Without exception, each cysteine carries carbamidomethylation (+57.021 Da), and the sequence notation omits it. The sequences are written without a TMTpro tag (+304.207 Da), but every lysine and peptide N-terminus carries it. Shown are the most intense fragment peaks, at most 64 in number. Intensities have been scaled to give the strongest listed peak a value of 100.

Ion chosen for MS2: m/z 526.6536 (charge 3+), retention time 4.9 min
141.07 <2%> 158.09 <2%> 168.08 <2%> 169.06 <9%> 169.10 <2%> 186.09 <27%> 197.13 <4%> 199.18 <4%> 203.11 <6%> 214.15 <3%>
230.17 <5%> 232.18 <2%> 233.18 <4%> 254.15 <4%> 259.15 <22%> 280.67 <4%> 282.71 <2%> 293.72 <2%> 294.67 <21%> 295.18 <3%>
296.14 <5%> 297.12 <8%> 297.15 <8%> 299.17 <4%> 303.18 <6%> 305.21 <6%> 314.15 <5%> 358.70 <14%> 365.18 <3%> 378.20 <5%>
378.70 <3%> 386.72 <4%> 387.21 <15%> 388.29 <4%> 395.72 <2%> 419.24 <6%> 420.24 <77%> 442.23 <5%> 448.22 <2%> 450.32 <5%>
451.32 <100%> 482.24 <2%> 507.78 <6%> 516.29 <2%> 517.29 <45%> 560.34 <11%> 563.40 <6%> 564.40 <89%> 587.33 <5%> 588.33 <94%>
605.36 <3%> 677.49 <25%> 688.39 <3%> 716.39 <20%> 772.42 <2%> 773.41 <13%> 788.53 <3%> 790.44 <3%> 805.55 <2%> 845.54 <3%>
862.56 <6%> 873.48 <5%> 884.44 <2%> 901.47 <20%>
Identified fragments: 451.32 -> y1+ +K, 564.40 -> y2+ +L, 282.71 -> y2++, 677.49 -> y3+ +L, 805.55 -> y4+ +Q, 862.56 -> y5+ +G, 420.24 -> b1+ +D, 517.29 -> b2+ +P, 588.33 -> b3+ +A, 716.39 -> b4+ +Q, 773.41 -> b5+ +G, 901.47 -> b6+ +Q, 845.54 -> y5-NH3+, 884.44 -> b6-NH3+, 560.34 -> a3+, 688.39 -> a4+, 873.48 -> a6+, 158.09 -> int QG-CO, 169.10 -> int PA, 186.09 -> int QG, 297.15 -> int PAQ, 299.17 -> int GQL, 314.15 -> int QGQ, 482.24 -> int PAQGQ, 305.21 -> cleaved tag
Match: DPAQGQLLK (near certain)
Chemical formula: C58[13C]14H122N14[15N]4O20
Calculated monoisotopic mass: 1576.9434 Da
Share of listed intensity explained: 73%
Bond coverage: 8 of 8
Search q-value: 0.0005
Source protein: Glycerol-3-phosphate dehydrogenase [NAD(+)], cytoplasmic (GPD1, P21695)
Protein positions: 170-178

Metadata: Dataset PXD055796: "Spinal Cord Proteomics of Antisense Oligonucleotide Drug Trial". organism=Homo sapiens. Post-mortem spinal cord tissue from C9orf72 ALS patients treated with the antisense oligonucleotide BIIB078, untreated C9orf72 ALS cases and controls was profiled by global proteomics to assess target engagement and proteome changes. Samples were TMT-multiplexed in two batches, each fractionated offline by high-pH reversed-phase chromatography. Sample details: run type: fraction series; material: spinal cord tissue; extract: high-pH reversed-phase peptide fraction; fraction: 86. Digested with trypsin. Fragmentation was carried out by HCD, with Orbitrap Astral as the instrument.